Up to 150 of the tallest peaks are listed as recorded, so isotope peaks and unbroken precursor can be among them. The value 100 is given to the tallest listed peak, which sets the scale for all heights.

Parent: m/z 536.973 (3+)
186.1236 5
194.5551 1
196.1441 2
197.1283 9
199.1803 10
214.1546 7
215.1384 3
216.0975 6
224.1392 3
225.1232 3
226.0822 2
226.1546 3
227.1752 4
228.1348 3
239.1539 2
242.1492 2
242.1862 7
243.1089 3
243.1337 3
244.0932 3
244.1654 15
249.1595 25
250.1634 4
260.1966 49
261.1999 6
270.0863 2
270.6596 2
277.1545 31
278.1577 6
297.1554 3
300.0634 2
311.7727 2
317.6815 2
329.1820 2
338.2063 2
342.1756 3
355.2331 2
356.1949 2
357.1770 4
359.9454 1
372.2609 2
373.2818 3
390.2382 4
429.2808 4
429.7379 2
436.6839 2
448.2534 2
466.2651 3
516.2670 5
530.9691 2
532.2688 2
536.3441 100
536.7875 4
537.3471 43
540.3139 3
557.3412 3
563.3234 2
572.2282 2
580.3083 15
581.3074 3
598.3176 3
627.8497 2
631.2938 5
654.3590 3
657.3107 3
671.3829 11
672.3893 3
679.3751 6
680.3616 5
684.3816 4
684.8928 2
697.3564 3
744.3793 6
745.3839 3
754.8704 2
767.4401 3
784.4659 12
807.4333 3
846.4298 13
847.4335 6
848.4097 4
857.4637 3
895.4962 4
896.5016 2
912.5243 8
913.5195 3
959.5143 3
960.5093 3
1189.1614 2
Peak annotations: 244.1654 (y2); 372.2609 (y3); 429.2808 (y4); 557.3412 (y5); 671.3829 (y6); 784.4659 (y7); 912.5243 (y8); 563.3234 (y10++); 684.3816 (y12++); 242.1492 (b2); 355.2331 (b3); 598.3176 (b5); 226.1546 (y2-H2O); 540.3139 (y5-NH3); 270.6596 (y5-NH3++); 654.3590 (y6-NH3); 767.4401 (y7-NH3); 895.4962 (y8-NH3); 448.2534 (y8-NH3++); 224.1392 (b2-H2O); 225.1232 (b2-NH3); 338.2063 (b3-NH3); 466.2651 (b4-H2O); 580.3083 (b5-H2O); 679.3751 (b6-H2O); 680.3616 (b6-NH3); 807.4333 (b7-H2O); 214.1546 (a2); 530.9691 (prec-H2O+++); 342.1756 (int NVQ); 356.1949 (int QLN); 357.1770 (int LEN); 581.3074 (b5-H2O 13C); 672.3893 (y6 13C); 896.5016 (y8-NH3 13C); 913.5195 (y8 13C)
Leading candidate: QLLENVQLNQGKPK
Posterior probability: 99%
PTMs: none; Elemental formula: C70H121N21O22; Backbone bonds with an ion: 11 of 13; Source protein: Uncharacterized protein (CT1920, Q8KB69); Precursor neutral mass: 1607.897 Da

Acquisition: The sample was sourced from Chlorobaculum tepidum TLS. Sample details: material: whole cell lysate; time: 20 hours post incubation. Protease for the digest: trypsin. Spectra were acquired by HCD fragmentation.